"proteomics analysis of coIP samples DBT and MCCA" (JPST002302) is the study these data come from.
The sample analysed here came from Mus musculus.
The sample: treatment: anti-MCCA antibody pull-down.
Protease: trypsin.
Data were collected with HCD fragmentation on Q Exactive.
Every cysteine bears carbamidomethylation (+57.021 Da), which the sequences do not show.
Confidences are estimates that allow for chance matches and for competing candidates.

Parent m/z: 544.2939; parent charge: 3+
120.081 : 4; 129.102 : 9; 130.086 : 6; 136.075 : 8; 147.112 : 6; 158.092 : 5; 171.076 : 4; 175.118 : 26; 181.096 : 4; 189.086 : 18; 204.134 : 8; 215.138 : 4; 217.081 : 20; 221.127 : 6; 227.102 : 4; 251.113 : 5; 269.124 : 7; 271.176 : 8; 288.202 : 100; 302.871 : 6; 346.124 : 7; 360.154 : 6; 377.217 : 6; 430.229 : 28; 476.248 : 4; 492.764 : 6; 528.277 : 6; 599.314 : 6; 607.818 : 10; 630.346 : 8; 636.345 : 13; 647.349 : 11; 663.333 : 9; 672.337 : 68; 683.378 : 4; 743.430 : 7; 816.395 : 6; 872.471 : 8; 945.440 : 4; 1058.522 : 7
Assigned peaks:
- 175.118: y_1 +R
- 288.202: y_2 +I
- 647.349: y_5 +PFD
- 528.277: b_4
- 599.314: b_5 +A
- 492.764: b_8^2 +QTR
- 672.337: b_11^2 +PFD
- 158.092: y_1-17
- 271.176: y_2-17
- 607.818: y_10-18^2
- 269.124: b_2-17
- 663.333: b_11-18^2
- 360.154: PFD internal
- 120.081: imm(F)
Leading candidate: ERLEAQTRPFDIR (probable, 90%)
Modifications: none | Chemical formula: C70H115N23O22 | Precursor mass error: +0.7 ppm | Intensity explained: 56% | Bond coverage: 5 of 12 | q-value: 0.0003 | Residues the ladder does not order: E1-E4, Q6-R8, P9-D11